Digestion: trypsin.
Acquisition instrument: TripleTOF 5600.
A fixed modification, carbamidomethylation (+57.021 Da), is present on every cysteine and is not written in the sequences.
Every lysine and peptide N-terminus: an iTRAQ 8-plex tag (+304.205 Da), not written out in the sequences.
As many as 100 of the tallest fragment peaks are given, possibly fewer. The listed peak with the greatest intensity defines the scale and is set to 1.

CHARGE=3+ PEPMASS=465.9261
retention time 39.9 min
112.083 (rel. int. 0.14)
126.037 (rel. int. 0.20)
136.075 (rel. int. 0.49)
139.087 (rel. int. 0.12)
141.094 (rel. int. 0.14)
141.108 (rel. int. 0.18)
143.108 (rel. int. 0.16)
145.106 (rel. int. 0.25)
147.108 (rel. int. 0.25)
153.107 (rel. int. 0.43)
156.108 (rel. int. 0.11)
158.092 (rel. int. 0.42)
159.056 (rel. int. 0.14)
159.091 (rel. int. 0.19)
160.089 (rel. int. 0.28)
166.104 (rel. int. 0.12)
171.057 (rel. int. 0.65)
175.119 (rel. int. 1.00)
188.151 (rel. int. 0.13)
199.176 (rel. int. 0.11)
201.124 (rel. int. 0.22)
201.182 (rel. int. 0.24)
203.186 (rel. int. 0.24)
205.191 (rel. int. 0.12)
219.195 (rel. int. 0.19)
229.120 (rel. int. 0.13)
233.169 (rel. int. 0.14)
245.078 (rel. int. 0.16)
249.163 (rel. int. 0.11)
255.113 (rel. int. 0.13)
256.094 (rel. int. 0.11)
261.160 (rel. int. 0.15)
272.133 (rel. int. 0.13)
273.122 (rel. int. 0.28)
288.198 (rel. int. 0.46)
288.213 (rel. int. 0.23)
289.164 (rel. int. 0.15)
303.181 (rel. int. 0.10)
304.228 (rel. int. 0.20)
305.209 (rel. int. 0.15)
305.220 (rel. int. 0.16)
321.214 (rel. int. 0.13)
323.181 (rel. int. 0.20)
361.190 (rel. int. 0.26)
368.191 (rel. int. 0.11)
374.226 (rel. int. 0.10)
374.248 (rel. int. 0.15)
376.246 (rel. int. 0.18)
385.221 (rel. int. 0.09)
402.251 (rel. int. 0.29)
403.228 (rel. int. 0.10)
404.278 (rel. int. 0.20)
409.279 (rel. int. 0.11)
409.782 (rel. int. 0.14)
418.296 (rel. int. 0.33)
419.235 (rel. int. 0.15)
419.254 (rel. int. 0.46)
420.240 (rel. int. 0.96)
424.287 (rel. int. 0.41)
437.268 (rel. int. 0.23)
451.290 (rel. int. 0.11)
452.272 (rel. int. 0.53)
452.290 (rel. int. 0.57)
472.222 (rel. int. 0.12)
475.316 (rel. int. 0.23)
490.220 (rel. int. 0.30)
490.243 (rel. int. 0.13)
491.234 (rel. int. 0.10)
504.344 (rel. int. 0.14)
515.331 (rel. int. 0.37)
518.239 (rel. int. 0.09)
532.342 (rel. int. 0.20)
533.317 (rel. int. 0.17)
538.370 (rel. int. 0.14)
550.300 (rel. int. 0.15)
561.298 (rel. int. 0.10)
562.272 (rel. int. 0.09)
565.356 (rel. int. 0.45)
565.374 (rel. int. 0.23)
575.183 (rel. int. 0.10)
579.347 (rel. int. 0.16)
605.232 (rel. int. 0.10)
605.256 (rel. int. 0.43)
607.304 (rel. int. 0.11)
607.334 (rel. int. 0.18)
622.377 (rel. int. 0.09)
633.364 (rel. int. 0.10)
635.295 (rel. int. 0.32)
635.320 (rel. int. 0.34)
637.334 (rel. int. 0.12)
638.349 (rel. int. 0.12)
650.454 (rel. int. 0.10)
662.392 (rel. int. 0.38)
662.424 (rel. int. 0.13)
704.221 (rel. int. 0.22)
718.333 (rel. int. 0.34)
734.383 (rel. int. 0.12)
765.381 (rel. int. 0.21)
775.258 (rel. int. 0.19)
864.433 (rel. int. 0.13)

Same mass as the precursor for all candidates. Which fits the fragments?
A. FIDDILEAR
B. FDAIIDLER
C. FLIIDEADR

The answer is C. The counts of b and y ions that match are 3 for A, 4 for B and 7 for C.

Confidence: confident
Peak assignments: y1-NH3 = 158.092, y1 = 175.119, y2-H2O = 272.133, y2-NH3 = 273.122, y3 = 361.190, a1 = 424.287, b1 = 452.290, y4-H2O = 472.222, y4 = 490.220, b2 = 565.374, y5 = 605.256, a3 = 650.454, y6 = 718.333